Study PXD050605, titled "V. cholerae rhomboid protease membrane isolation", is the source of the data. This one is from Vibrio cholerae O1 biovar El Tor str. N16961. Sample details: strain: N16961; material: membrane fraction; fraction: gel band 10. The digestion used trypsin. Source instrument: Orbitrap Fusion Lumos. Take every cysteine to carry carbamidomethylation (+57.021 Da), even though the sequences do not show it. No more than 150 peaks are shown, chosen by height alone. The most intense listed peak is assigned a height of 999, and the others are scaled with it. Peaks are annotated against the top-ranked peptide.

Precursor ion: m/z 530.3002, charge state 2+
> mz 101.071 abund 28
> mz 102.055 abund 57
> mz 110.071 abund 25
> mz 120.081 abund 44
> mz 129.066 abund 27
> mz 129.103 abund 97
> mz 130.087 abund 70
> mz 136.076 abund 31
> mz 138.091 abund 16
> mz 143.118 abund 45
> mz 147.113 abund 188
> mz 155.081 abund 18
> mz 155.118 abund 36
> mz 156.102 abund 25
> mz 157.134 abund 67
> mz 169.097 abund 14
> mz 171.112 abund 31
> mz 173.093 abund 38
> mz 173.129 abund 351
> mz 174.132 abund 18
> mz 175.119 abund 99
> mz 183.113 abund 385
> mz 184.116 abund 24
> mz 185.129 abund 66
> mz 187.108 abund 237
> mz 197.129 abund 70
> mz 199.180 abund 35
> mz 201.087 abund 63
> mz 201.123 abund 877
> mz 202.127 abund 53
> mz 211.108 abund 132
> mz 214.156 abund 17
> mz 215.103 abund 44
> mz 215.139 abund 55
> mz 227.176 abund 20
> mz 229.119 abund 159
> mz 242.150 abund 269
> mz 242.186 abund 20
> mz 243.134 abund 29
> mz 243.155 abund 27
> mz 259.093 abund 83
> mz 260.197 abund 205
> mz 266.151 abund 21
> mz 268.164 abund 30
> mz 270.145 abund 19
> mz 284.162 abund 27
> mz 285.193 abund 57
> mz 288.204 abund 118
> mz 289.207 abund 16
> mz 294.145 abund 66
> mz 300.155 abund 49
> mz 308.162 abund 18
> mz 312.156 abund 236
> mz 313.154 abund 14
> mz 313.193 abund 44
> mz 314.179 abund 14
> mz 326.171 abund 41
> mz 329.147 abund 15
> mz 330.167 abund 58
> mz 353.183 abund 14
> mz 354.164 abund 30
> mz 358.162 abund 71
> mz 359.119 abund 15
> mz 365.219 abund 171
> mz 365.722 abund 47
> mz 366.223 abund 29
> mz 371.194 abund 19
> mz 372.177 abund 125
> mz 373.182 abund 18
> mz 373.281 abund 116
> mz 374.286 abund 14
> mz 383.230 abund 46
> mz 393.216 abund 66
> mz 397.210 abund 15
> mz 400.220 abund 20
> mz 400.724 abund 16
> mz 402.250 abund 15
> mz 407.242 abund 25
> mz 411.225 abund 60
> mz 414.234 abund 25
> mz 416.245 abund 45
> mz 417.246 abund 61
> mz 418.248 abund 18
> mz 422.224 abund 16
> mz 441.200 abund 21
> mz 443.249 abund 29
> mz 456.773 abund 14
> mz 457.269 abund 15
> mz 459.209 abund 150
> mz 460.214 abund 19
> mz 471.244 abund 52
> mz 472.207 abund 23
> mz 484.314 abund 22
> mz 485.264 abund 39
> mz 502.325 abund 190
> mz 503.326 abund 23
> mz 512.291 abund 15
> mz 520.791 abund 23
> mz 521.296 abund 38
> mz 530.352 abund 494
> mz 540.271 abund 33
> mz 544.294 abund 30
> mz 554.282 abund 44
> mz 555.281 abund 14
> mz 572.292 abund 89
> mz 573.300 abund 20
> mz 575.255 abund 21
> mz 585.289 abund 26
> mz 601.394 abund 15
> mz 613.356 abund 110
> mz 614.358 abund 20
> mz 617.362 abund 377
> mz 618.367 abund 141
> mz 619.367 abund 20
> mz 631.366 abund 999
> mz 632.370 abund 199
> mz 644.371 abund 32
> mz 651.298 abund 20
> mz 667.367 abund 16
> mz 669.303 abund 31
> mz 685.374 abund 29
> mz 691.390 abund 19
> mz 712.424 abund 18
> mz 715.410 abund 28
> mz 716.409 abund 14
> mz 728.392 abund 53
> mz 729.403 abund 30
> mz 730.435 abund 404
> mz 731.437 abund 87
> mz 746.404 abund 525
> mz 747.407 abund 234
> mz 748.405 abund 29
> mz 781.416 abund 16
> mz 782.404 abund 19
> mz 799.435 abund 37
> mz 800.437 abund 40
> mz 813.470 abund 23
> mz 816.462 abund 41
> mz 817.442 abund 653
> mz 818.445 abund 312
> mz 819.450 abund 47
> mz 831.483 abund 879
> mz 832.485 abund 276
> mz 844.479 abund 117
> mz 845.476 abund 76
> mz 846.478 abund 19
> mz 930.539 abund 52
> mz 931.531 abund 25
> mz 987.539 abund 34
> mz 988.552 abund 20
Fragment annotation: 102.055 a1, 129.103 y1-H2O, 130.087 y1-NH3, 147.113 y1, 199.180 int. II-CO, 201.123 a2, 202.127 a2 13C, 211.108 b2-H2O, 215.139 int. EI-CO, 227.176 int. II, 229.119 b2, 242.186 y2-H2O, 243.134 int. EI, 259.093 int. EE, 260.197 y2, 312.156 b3-H2O, 330.167 b3, 354.164 int. EEI-H2O, 358.162 int. VEE, 372.177 int. EEI, 373.182 int. EEI 13C, 373.281 y3, 374.286 y3 13C, 407.242 y7-H2O 2+, 411.225 b4-H2O, 416.245 y7 2+, 456.773 y8-H2O 2+, 457.269 y8-NH3 2+, 459.209 int. TVEE, 460.214 int. TVEE 13C, 471.244 int. VEEI, 484.314 y4-H2O, 485.264 int. EEII, 502.325 y4, 503.326 y4 13C, 521.296 p-H2O 2+, 540.271 b5-H2O, 613.356 y5-H2O, 614.358 y5-H2O 13C, 631.366 y5, 632.370 y5 13C, 669.303 b6-H2O, 712.424 y6-H2O, 730.435 y6, 731.437 y6 13C, 813.470 y7-H2O, 831.483 y7, 832.485 y7 13C
Likeliest peptide: EVTVEEIIK (confident)
Modifications: none; Molecular formula: C47H82N10O17; Calculated mass: 1058.5859 Da; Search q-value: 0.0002; Protein's organism: Vibrio cholerae; Residues the ladder does not order: E1-V2